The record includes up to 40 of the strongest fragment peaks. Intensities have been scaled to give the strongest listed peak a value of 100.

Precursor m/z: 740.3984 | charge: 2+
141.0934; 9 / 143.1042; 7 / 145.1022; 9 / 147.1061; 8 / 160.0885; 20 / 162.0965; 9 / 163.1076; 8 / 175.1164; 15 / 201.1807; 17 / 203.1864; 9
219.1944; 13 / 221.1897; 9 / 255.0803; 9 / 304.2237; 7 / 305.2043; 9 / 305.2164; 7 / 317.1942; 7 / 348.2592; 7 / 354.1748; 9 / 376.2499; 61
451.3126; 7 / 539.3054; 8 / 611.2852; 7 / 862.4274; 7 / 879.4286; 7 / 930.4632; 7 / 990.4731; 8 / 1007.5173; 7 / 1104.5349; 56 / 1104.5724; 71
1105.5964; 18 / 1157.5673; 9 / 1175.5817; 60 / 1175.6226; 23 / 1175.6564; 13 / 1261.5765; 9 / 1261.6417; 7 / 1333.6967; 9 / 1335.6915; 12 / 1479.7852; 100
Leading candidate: (itraq8)-APQQWATFAR, very likely, 90%
Mods: an iTRAQ 8-plex tag on the N-terminus
Precursor mass error: -7.7 ppm
Intensity explained: 27%
Cleavages seen: 3 of 9
Protein match: Large ribosomal subunit protein uL13m (Mrpl13, Q9D1P0)
Taxon: Mus musculus
Precursor neutral mass: 1478.782 Da
Order not shown by the fragments: Q3-A9
Fragment annotation:
y_9 1104.5724
b_1 376.2499
y_1 175.1164
internal PQQ 354.1748
y_8-NH3 990.4731
y_7-NH3 862.4274
a_1 348.2592
y_8 1007.5173

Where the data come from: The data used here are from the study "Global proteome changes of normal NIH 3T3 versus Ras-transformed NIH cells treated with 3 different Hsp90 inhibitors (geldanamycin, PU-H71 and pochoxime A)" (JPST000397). Source organism: Mus musculus. The sample: material: cultured fibroblast cells; time: 24 h treatment; medium: DMEM with 10% fetal bovine serum; mixed in run: normal NIH-3T3 and Ras-transformed NIH-3T3 cells treated with vehicle (DMSO), geldanamycin, PU-H71 or pochoxime A. Digestion was done with trypsin. Instrument of acquisition: TripleTOF 5600.